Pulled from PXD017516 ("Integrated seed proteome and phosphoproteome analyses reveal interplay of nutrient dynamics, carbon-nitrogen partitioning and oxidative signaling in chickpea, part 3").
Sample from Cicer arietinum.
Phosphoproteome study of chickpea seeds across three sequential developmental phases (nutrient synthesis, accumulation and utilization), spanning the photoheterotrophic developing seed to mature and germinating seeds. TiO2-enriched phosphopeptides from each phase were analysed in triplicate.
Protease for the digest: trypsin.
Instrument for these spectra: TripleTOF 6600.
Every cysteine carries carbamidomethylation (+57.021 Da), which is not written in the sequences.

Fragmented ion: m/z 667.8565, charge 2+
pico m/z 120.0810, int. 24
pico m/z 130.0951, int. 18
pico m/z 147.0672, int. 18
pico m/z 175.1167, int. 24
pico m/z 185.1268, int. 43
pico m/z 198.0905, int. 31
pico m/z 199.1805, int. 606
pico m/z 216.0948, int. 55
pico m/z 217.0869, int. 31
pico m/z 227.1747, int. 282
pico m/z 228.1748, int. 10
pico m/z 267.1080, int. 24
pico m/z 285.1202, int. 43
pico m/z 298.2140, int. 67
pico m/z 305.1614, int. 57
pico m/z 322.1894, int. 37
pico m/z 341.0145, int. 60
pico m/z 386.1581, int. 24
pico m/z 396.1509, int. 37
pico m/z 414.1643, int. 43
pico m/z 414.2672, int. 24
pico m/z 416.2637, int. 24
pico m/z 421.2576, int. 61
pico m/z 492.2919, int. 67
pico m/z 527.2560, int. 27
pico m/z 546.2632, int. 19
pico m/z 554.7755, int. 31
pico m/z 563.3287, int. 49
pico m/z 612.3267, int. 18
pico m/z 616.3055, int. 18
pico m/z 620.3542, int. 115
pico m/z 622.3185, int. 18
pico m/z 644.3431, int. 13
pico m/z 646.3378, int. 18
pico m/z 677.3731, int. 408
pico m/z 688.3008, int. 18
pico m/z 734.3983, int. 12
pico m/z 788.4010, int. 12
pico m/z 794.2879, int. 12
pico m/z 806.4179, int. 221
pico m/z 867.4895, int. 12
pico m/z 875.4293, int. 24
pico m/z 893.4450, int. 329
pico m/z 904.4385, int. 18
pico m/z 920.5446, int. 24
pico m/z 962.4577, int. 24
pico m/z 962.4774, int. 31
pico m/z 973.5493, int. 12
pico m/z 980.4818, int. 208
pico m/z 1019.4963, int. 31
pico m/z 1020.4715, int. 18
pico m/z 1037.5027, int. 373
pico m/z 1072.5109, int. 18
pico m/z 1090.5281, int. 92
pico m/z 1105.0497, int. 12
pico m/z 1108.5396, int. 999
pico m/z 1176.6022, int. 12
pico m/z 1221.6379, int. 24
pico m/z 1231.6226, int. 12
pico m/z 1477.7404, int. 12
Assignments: 175.12 -> y1 +R | 322.19 -> y2 +F | 421.26 -> y3 +V | 492.29 -> y4 +A | 563.33 -> y5 +A | 620.35 -> y6 +G | 677.37 -> y7 +G | 806.42 -> y8 +E | 893.45 -> y9 +S | 980.48 -> y10 +S | 1037.50 -> y11 +G | 1108.54 -> y12 +A | 554.78 -> y12²⁺ | 1221.64 -> y13 +I | 227.17 -> b2 +LI | 298.21 -> b3 +A | 305.16 -> y2-NH3 | 788.40 -> y8-H2O | 875.43 -> y9-H2O | 962.48 -> y10-H2O | 1019.50 -> y11-H2O | 1020.47 -> y11-NH3 | 1090.53 -> y12-H2O | 546.26 -> y12-NH3²⁺ | 199.18 -> a2 | 185.13 -> IA internal | 120.08 -> imm. F
Putative peptide: LIAGSSEGGAAVFR
Confidence in the match: 99%
Molecular formula: C58H95N17O19
Precursor mass error: -0.4 ppm